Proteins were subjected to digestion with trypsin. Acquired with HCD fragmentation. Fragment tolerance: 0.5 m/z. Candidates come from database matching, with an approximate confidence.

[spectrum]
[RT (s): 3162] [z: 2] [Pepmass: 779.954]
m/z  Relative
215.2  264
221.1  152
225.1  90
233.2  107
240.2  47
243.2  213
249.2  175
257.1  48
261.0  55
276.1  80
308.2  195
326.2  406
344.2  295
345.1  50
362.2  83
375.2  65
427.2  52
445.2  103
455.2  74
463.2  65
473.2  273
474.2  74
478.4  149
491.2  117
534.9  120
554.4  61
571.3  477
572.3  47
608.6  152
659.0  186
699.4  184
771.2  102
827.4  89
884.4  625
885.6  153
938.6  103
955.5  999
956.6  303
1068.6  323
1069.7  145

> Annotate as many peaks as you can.
  276.1 y2 +TR
  375.2 y3 +V
  571.3 y5 +PV
  699.4 y6 +K
  827.4 y7 +Q
  884.4 y8 +G
  955.5 y9 +A
  478.4 y9²⁺
  1068.6 y10 +I
  534.9 y10²⁺
  608.6 y11²⁺ +F
  659.0 y12²⁺ +T
  243.2 b2 +EL
  344.2 b3 +T
  491.2 b4 +F
  554.4 y5-NH3
  225.1 b2-H2O
  326.2 b3-H2O
  473.2 b4-H2O
  215.2 a2
  463.2 a4
  771.2 prec-H2O²⁺
  572.3 y5 isotope
  885.6 y8 isotope
  956.6 y9 isotope
  1069.7 y10 isotope

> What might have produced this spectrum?
ELTFIAGQKPVVTR
Conf.: 0.99